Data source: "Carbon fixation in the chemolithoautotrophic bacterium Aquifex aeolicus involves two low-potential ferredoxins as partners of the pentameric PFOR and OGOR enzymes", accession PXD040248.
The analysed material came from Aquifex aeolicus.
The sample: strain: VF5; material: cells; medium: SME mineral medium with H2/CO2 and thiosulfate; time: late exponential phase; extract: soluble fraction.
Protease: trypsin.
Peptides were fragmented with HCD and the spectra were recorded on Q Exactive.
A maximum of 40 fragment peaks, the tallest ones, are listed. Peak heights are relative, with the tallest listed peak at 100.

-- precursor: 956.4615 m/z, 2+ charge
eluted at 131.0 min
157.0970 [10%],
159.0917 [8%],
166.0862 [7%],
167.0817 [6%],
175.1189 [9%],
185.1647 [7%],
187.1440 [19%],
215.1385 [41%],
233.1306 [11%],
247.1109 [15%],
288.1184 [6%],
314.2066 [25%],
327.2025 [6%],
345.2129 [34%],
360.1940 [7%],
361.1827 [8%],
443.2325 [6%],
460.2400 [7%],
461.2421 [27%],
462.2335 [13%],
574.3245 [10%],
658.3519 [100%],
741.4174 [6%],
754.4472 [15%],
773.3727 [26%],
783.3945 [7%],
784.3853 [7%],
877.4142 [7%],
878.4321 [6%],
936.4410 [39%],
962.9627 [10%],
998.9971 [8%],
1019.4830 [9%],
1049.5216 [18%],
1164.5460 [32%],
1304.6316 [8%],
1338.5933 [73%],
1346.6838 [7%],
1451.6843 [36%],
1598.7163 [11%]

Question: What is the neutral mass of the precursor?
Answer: Result 1910.908 Da; calc: (m/z − 1.00728) × 2.

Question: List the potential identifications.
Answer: TLVM[Oxidation]IC[Propionamide]DIYDPVTGER
How sure: fairly high

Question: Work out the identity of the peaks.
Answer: y1 = 175.1189, y3 = 361.1827, y4 = 462.2335, y6 = 658.3519, y7 = 773.3727, y8 = 936.4410, y9 = 1049.5216, y10 = 1164.5460, y11 = 1338.5933, y12 = 1451.6843, y13 = 1598.7163, b2 = 215.1385, b3 = 314.2066, b4 = 461.2421, b5 = 574.3245, b4-H2O = 443.2325, a2 = 187.1440, internal VM[Oxidation] = 247.1109, internal TGE = 288.1184, internal LVM[Oxidation] = 360.1940